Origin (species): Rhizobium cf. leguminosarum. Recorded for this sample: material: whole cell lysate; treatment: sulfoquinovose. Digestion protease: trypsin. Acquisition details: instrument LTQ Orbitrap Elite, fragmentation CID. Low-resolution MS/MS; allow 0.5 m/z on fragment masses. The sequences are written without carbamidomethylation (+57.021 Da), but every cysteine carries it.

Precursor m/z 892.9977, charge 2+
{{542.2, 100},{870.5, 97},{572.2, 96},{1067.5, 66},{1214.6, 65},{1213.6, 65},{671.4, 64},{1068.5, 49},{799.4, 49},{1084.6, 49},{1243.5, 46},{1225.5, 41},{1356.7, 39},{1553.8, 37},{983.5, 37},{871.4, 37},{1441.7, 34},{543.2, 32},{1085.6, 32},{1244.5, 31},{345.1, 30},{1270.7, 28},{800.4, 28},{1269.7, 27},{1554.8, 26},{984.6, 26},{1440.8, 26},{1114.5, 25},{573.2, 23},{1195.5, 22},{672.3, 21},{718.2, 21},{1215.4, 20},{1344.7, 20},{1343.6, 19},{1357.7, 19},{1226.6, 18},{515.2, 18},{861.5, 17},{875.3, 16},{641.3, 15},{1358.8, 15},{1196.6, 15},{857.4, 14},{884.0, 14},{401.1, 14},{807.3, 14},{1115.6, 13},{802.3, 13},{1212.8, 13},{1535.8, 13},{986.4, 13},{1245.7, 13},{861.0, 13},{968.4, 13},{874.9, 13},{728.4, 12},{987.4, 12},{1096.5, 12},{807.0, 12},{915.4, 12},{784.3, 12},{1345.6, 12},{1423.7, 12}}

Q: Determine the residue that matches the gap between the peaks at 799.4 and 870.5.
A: Here the gap is 71.1, a match for alanine (A) with its residue mass of 71.0.

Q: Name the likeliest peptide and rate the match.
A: LSDISGQTLAQVGGIIGR 99%

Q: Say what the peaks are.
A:
| m/z | ion |
|---|---|
| 345.1 | y3 |
| 515.2 | y5 |
| 572.2 | y6 |
| 671.4 | y7 |
| 799.4 | y8 |
| 870.5 | y9 |
| 983.5 | y10 |
| 1084.6 | y11 |
| 1212.8 | y12 |
| 1269.7 | y13 |
| 1356.7 | y14 |
| 573.2 | b6 |
| 802.3 | b8 |
| 915.4 | b9 |
| 986.4 | b10 |
| 1114.5 | b11 |
| 1213.6 | b12 |
| 1270.7 | b13 |
| 1440.8 | b15 |
| 1553.8 | b16 |
| 1067.5 | y11-NH3 |
| 784.3 | b8-H2O |
| 968.4 | b10-H2O |
| 1096.5 | b11-H2O |
| 1195.5 | b12-H2O |
| 1423.7 | b15-NH3 |
| 1535.8 | b16-H2O |
| 884.0 | precursor-H2O++ |
| 672.3 | y7 M+1 |
| 800.4 | y8 M+1 |
| 871.4 | y9 M+1 |
| 984.6 | y10 M+1 |
| 1068.5 | y11-NH3 M+1 |
| 1085.6 | y11 M+1 |
| 1115.6 | b11 M+1 |
| 1196.6 | b12-H2O M+1 |
| 1357.7 | y14 M+1 |
| 1554.8 | b16 M+1 |

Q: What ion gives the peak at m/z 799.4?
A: The annotation at m/z 799.4 is y8, which stands for the last 8 residues (QVGGIIGR), charge 1+.

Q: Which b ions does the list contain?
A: b6, b8, b9, b10, b11, b12, b13, b15 and b16.

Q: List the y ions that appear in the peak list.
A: y3, y5, y6, y7, y8, y9, y10, y11, y12, y13 and y14.

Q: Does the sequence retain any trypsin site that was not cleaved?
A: The peptide contains none.